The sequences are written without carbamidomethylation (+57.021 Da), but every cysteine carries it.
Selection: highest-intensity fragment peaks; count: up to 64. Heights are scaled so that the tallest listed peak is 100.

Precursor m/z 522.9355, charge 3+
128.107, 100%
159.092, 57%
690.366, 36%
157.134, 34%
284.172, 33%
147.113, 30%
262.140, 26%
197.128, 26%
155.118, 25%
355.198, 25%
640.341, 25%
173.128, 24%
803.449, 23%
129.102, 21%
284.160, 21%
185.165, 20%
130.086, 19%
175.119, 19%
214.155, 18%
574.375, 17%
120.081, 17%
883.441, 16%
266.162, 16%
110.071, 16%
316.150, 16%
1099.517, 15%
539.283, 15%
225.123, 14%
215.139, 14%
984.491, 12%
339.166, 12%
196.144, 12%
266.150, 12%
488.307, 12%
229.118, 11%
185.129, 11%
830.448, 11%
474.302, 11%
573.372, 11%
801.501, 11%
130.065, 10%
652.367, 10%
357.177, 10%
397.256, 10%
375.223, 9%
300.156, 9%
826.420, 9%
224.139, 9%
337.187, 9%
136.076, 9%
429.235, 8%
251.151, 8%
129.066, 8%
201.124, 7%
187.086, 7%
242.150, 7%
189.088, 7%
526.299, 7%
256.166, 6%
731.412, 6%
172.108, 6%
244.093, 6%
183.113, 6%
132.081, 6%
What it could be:
1) (ac)-LQALDTGWNELHK, 99%
Mods: acetylation on the N-terminus
Formula: C70H107N19O22
Calculated monoisotopic mass: 1565.7838 Da
From protein: Spectrin beta chain, non-erythrocytic 1 (SPTBN1, Q01082)
Organism: Homo sapiens
Precursor neutral mass: 1565.785 Da
Residues the ladder does not order: L1-Q2
Annotation:
- 110.07: imm(H)
- 128.11: a(1)
- 129.10: y(1)-H2O
- 130.09: y(1)-NH3
- 147.11: y(1)
- 157.13: AL-CO internal
- 159.09: imm(W)
- 185.13: AL internal
- 201.12: LD-CO internal
- 229.12: LD internal
- 244.09: NE internal
- 251.15: LH internal
- 256.17: a(2)
- 266.15: b(2)-H2O
- 266.16: y(2)-H2O
- 284.16: b(2)
- 284.17: y(2)
- 300.16: ALD internal
- 337.19: b(3)-H2O
- 339.17: NEL-H2O internal
- 355.20: b(3)
- 357.18: NEL internal
- 397.26: y(3)
- 526.30: y(4)
- 640.34: y(5)
- 826.42: y(6)
- 883.44: y(7)
- 984.49: y(8)
- 1099.52: y(9)

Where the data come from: Source species: Homo sapiens. Recorded for this sample: clinical group: histologically normal; time: adult; material: frontal cortex; extract: SDS-PAGE gel protein fractionation; method: gel fractionation, LTQ Orbitrap Elite; fraction: 03. Protease used: trypsin. MS2 fragmentation method: HCD.